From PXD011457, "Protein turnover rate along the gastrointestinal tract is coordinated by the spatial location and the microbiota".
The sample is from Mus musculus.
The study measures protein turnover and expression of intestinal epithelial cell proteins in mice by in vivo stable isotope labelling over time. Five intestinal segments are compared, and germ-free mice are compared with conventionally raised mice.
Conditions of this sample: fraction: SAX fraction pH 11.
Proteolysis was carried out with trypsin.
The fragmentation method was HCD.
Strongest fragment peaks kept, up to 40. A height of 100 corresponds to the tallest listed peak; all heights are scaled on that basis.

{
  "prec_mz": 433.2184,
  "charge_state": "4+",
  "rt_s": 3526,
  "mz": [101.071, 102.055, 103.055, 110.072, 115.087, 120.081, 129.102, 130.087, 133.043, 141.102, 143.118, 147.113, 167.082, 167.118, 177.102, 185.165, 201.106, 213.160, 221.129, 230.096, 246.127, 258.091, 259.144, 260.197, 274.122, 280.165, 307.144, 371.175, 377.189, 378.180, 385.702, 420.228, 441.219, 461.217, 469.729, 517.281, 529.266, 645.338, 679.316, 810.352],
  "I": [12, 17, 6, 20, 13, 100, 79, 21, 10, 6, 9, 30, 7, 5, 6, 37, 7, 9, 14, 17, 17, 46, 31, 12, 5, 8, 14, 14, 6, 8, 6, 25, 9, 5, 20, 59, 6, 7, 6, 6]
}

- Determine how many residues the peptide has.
  16 residues.

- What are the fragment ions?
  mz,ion
147.113,y1
260.197,y2
420.228,y3
517.281,y4
259.144,y4^2+
645.338,y6
377.189,b7^2+
441.219,b8^2+
469.729,b9^2+
129.102,y1-18
130.087,y1-17
461.217,b9-17^2+
230.096,int PC[Carbamidomethyl]-28
246.127,int C[Carbamidomethyl]L-28
258.091,int PC[Carbamidomethyl]
274.122,int C[Carbamidomethyl]L
371.175,int PC[Carbamidomethyl]L
101.071,Imm-Q
102.055,Imm-E
110.072,Imm-H
120.081,Imm-F
133.043,Imm-C(cam)

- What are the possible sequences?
  KMGLGHEQGFGAPC[Carbamidomethyl]LK [secure, 99%]

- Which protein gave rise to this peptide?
  Testin (Tes, Q921W7), residues 9 to 24.

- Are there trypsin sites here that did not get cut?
  1 left uncut: after K1.

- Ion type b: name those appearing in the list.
  b7, b8 and b9.